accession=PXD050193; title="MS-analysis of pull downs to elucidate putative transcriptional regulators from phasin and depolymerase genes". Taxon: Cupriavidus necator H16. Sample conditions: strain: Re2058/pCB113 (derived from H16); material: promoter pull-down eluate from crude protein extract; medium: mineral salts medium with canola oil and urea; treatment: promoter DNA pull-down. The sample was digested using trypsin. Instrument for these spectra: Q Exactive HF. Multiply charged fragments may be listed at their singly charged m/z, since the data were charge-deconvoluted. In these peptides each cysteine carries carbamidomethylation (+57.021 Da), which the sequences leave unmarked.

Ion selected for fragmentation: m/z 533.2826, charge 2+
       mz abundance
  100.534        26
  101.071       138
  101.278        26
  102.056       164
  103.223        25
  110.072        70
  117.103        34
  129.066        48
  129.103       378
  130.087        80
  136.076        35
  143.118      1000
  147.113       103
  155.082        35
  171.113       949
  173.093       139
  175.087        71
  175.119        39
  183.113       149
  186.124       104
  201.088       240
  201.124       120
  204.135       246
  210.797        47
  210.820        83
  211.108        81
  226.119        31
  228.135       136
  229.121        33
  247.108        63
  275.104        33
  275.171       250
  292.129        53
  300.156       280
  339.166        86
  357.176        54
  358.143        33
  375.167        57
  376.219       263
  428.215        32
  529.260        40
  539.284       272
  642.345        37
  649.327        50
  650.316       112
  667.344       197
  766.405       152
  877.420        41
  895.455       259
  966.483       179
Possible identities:
#1 VAEVQYTAGK (99%)
Modified residues: none
Matched intensity: 84%
Cleavages seen: 9 of 9
Measured neutral mass: 1064.551 Da
Order not fixed by the main ion series: none
Peak assignments:
- 147.113: y1
- 204.135: y2
- 275.171: y3
- 376.219: y4
- 539.284: y5
- 667.344: y6
- 766.405: y7
- 895.455: y8
- 966.483: y9
- 171.113: b2
- 300.156: b3
- 129.103: y1-18
- 130.087: y1-17
- 186.124: y2-18
- 649.327: y6-18
- 650.316: y6-17
- 143.118: a2
- 129.066: internal-AG
- 155.082: internal-TA-18
- 173.093: internal-TA
- 201.088: internal-AE
- 228.135: internal-VQ
- 292.129: internal-QY
- 339.166: internal-EVQ-18
- 357.176: internal-EVQ
- 428.215: internal-AEVQ
- 101.071: immonium Q
- 102.056: immonium E
- 136.076: immonium Y